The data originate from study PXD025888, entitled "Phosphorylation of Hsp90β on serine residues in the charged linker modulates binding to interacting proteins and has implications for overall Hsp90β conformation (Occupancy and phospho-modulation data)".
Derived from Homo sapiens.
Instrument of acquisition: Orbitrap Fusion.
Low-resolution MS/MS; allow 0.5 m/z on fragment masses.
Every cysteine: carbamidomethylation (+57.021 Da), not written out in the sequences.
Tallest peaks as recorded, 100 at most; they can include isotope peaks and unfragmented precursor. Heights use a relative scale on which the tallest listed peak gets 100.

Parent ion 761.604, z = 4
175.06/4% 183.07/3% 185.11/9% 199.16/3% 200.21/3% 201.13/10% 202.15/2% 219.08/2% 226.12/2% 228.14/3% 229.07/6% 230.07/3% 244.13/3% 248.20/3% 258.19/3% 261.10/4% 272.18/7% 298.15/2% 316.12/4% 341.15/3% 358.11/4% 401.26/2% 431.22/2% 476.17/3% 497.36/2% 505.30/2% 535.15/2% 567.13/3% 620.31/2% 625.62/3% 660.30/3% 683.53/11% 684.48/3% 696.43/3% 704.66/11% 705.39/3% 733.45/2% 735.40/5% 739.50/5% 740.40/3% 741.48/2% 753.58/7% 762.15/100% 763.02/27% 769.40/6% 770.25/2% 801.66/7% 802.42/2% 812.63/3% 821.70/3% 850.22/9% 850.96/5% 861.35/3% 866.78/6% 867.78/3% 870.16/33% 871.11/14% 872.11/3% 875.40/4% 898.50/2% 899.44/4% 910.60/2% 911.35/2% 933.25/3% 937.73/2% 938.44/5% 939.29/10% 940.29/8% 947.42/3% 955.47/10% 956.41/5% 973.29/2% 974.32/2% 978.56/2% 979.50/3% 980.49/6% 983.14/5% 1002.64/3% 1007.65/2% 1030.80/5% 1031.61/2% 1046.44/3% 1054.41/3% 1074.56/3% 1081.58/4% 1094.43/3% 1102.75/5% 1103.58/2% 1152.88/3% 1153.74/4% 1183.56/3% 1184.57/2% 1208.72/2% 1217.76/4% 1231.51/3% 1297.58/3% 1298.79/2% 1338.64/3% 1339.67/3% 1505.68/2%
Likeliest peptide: PMSMYETGSGQK[Label:13C(6)15N(2)]PYLPMGEASR[Label:13C(6)15N(4)]PEESR[Label:13C(6)15N(4)]
Certainty: 99%
Mods: a heavy SILAC label on K12, a heavy SILAC label on R22 and a heavy SILAC label on R27
Backbone bonds with an ion: 12 of 26
Taxon: Homo sapiens
Observed mass: 3042.387 Da
Stretches of unproven order: P1-M2, M4-Y5, E6-T7, G8-S9, G10-Q11, Y14-L15, P16-E24
Fragment matches: 185.11 = y1, 272.18 = y2, 401.26 = y3, 683.53 = y12(2+), 821.70 = y14(2+), 870.16 = y15(2+), 938.44 = y16(2+), 1030.80 = y18(2+), 1102.75 = y20(2+), 1217.76 = y22(2+), 939.29 = y25(3+), 229.07 = b2, 316.12 = b3, 298.15 = b3-18, 201.13 = a2 or y3(2+)